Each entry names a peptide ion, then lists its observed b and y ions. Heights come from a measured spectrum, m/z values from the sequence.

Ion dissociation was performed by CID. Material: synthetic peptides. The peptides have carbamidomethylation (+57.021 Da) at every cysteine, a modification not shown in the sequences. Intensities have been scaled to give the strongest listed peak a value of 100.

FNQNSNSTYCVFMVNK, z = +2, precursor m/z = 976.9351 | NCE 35
360.224	25	y3
390.177	7	b3
491.265	67	y4
504.220	13	b4
530.751	2	y8^2+
591.252	8	b5
624.791	2	y10^2+
638.333	100	y5
705.295	15	b6
725.329	4	y12^2+
737.401	27	y6
782.350	3	y13^2+
792.327	8	b7
846.379	83	y14^2+
893.375	6	b8
897.432	85	y7
903.401	21	y15^2+
1056.438	15	b9
1060.495	57	y8
1161.543	39	y9
1216.469	7	b10
1248.575	61	y10
1315.537	21	b11
1362.618	43	y11
1449.650	39	y12
1462.606	24	b12
1563.693	37	y13
1593.646	14	b13
1691.752	2	y14
1692.714	30	b14
1806.757	8	b15

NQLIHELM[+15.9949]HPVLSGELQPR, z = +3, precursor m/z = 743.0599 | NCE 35
243.109	14	b2
257.161	1	y4^2+
272.172	10	y2
350.193	3	y6^2+
356.193	30	b3
368.193	3	b6^2+
400.230	5	y3
450.251	2	y8^2+
469.277	8	b4
498.253	8	b8^2+
513.314	21	y4
548.311	34	y10^2+
566.782	24	b9^2+
606.336	11	b5
615.308	16	b10^2+
616.841	21	y11^2+
642.357	13	y5
664.843	35	b11^2+
690.359	19	y12^2+
699.378	44	y6
721.385	85	b12^2+
746.901	1	y13^2+
764.901	4	b13^2+
786.410	47	y7
793.411	4	b14^2+
811.422	21	y14^2+
848.462	33	b7
857.933	13	b15^2+
879.951	100	y15^2+
899.495	58	y8
914.475	13	b16^2+
936.493	62	y16^2+
978.504	15	b17^2+
993.035	44	y17^2+
995.498	19	b8
998.563	14	y9
1095.616	46	y10
1132.557	29	b9
1229.609	1	b10
1232.675	5	y11
1328.678	1	b11
1379.710	1	y12
1441.762	1	b12
1492.794	1	y13
1585.816	1	b14
1714.858	1	b15

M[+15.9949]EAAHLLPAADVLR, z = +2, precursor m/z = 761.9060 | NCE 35
277.085	4	b2
288.203	1	y2
348.122	7	b3
371.216	1	y7^2+
387.271	14	y3
419.159	4	b4
440.223	1	b8^2+
484.300	1	y9^2+
502.298	4	y4
511.260	1	b10^2+
552.830	6	y10^2+
556.218	15	b5
573.336	3	y5
588.348	4	y11^2+
623.867	9	y12^2+
644.373	2	y6
669.302	30	b6
674.850	1	b13^2+
688.388	2	y13^2+
741.425	100	y7
782.387	48	b7
854.509	62	y8
879.439	1	b8
950.476	2	b9
967.594	40	y9
1021.514	2	b10
1104.652	24	y10
1136.541	9	b11
1175.690	7	y11
1235.609	1	b12
1246.727	1	y12
1348.693	2	b13
1375.769	1	y13

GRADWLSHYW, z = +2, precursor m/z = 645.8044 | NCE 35
205.097	13	y1
214.130	1	b2
285.167	1	b3
350.182	2	b6^2+
353.171	1	y5^2+
368.160	25	y2
400.194	18	b4
446.211	1	y6^2+
462.228	66	b8^2+
505.219	8	y3
543.759	100	b9^2+
586.273	5	b5
592.251	11	y4
617.294	13	y9^2+
699.357	20	b6
705.336	2	y5
786.389	21	b7
891.415	8	y6
923.448	46	b8
1006.442	1	y7
1077.479	2	y8
1086.512	19	b9

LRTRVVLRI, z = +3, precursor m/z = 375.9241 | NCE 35
132.102	4	y1
186.124	1	b3^2+
201.147	1	y3^2+
250.681	13	y4^2+
264.174	69	b4^2+
270.192	28	b2
288.203	25	y2
300.216	7	y5^2+
313.708	10	b5^2+
363.243	26	b6^2+
371.240	1	b3
378.266	1	y6^2+
401.287	61	y3
419.785	47	b7^2+
428.790	100	y7^2+
500.355	44	y4
506.841	19	y8^2+
527.341	3	b4
599.424	34	y5
626.410	1	b5
725.478	1	b6
755.525	1	y6
838.562	1	b7
856.573	1	y7

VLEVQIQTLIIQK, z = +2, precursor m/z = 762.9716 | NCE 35
213.160	1	b2
275.171	12	y2
342.202	17	b3
358.239	1	y6^2+
388.255	63	y3
422.269	1	y7^2+
441.271	15	b4
478.811	1	y8^2+
501.340	100	y4
542.840	4	y9^2+
569.329	20	b5
592.374	5	y10^2+
614.424	18	y5
656.895	16	y11^2+
682.413	39	b6
713.437	5	y12^2+
715.471	37	y6
810.472	14	b7
843.530	59	y7
911.520	13	b8
956.614	52	y8
1024.604	67	b9
1084.672	60	y9
1137.688	66	b10
1183.741	34	y10
1250.772	29	b11
1312.783	13	y11
1378.830	12	b12

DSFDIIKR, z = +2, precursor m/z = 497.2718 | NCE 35
175.119	17	y1
203.066	7	b2
265.195	3	y4^2+
303.214	15	y2
322.708	9	y5^2+
350.135	5	b3
396.242	58	y6^2+
410.216	1	b7^2+
416.298	40	y3
439.758	100	y7^2+
465.162	29	b4
529.382	38	y4
578.246	9	b5
644.409	55	y5
691.330	3	b6
791.477	17	y6
819.425	1	b7
878.509	1	y7

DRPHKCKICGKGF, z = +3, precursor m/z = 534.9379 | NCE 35
166.086	11	y1
185.098	2	b3^2+
223.108	13	y2
272.135	16	b2
317.675	35	b5^2+
341.173	4	y6^2+
351.203	8	y3
369.188	1	b3
397.690	10	b6^2+
405.221	12	y7^2+
408.224	12	y4
461.737	65	b7^2+
485.236	35	y8^2+
506.247	83	b4
518.279	40	b8^2+
549.283	27	y9^2+
568.255	31	y5
598.295	10	b9^2+
617.813	13	y10^2+
626.806	16	b10^2+
634.342	39	b5
666.339	37	y11^2+
681.339	41	y6
690.853	100	b11^2+
719.364	29	b12^2+
794.373	3	b6
809.434	14	y7
922.468	4	b7
969.464	15	y8
1035.552	4	b8
1097.559	2	y9

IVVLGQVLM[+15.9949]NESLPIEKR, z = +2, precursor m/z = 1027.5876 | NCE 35
303.214	6	y2
312.228	2	b3
425.312	2	b4
432.257	7	y3
482.334	1	b5
543.301	1	y9^2+
545.341	1	y4
610.392	9	b6
616.819	2	y10^2+
642.393	100	y5
673.361	2	y11^2+
709.461	14	b7
755.477	12	y6
786.924	5	y13^2+
815.435	16	y14^2+
822.545	7	b8
842.509	29	y7
871.977	21	y15^2+
921.511	31	y16^2+
940.532	1	b17^2+
969.580	7	b9
971.046	7	y17^2+
971.552	14	y8
1083.623	6	b10
1085.595	21	y9
1212.666	15	b11
1232.630	17	y10
1299.698	6	b12
1345.714	28	y11
1412.782	12	b13
1444.783	13	y12
1509.834	1	b14
1572.841	4	y13
1622.919	2	b15
1629.863	10	y14
1742.947	2	y15
1751.961	2	b16
1880.056	2	b17

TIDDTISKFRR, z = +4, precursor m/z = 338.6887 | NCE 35
111.078	1	y2^3+
160.101	1	y3^3+
166.114	1	y2^2+
175.119	1	y1
202.799	1	y4^3+
215.139	7	b2
231.810	1	y5^3+
239.648	1	y3^2+
269.505	1	y6^3+
303.187	13	y7^3+
303.695	13	y4^2+
330.166	2	b3
331.220	1	y2
341.530	1	y8^3+
347.211	16	y5^2+
379.872	100	y9^3+
393.212	1	b10^3+
403.753	6	y6^2+
417.567	21	y10^3+
437.729	1	b8^2+
445.193	2	b4
454.277	6	y7^2+
478.288	1	y3
511.264	1	b9^2+
511.791	3	y8^2+
546.241	2	b5
569.304	2	y9^2+
606.383	1	y4
659.325	1	b6

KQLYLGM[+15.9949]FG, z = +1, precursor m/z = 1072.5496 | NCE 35
370.143	5	y3
370.245	5	b3
427.165	3	y4
533.308	21	b4
540.249	7	y5
646.392	56	b5
703.312	40	y6
703.414	40	b6
816.396	20	y7
850.449	37	b7
944.455	16	y8
997.518	100	b8

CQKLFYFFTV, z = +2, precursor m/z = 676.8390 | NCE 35
219.134	13	y2
289.096	5	b2
339.176	1	b5^2+
366.202	12	y3
417.191	4	b3
494.241	8	b7^2+
513.271	12	y4
530.276	11	b4
567.776	35	b8^2+
596.824	2	y9^2+
618.299	100	b9^2+
676.334	1	y5
677.344	1	b5
823.403	8	y6
840.407	31	b6
936.487	3	y7
987.476	41	b7
1064.582	7	y8
1134.544	44	b8
1192.640	1	y9
1235.592	1	b9

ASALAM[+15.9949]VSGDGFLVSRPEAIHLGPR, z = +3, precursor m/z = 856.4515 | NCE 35
272.172	1	y2
290.172	1	y5^2+
329.193	1	y3
343.198	2	b4
382.232	1	y7^2+
414.235	3	b5
442.277	1	y4
495.280	1	y9^2+
561.270	5	b6
573.331	6	y10^2+
579.336	1	y5
616.847	13	y11^2+
660.339	9	b7
666.381	9	y12^2+
692.420	2	y6
747.371	4	b8
763.457	1	y7
789.901	2	b16^2+
796.457	3	y14^2+
804.392	5	b9
824.968	27	y15^2+
838.427	16	b17^2+
882.481	10	y16^2+
892.500	1	y8
902.949	1	b18^2+
910.992	43	y17^2+
919.419	4	b10
938.467	1	b19^2+
954.508	100	y18^2+
989.553	5	y9
995.009	3	b20^2+
1004.042	47	y19^2+
1063.539	1	b21^2+
1077.560	54	y20^2+
1113.078	51	y21^2+
1123.509	2	b12
1148.591	1	b23^2+
1205.139	2	y23^2+
1236.593	2	b13
1248.655	1	y24^2+
1335.661	3	b14
1422.693	1	b15
1578.794	1	b16
1648.928	1	y15